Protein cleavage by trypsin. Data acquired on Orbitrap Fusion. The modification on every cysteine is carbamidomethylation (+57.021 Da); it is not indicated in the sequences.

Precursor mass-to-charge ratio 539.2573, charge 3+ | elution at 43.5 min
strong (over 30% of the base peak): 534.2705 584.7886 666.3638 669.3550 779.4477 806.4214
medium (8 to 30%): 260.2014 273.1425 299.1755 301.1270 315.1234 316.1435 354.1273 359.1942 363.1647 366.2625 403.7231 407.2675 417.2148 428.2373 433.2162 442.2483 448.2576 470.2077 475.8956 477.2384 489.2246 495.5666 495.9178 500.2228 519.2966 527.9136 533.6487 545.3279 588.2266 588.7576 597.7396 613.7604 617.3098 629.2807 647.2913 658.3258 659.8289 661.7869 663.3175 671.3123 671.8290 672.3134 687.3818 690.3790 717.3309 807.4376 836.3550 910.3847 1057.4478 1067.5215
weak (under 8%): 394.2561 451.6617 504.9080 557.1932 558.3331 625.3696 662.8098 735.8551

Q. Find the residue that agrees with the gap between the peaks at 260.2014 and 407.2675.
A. A residue mass of 147.0684, that of phenylalanine (F), matches the observed gap of 147.0661.

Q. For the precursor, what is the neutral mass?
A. (m/z − 1.00728) × 3 = 1614.750 Da.

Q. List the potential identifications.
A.
- NWFTNFHFDFIK (confident, 99%)

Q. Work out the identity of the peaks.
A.
260.2014  y2
301.1270  b2
363.1647  internal FTN
407.2675  y3
477.2384  y7^2
500.2228  internal TNFH
534.2705  y8^2
584.7886  y9^2
658.3258  y10^2
669.3550  y5
806.4214  y6
1067.5215  y8

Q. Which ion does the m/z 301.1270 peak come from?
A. The ion b2 gives the peak at m/z 301.1270; it corresponds to the first 2 residues (NW), charge 1+.

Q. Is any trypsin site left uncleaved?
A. Missed sites: 0.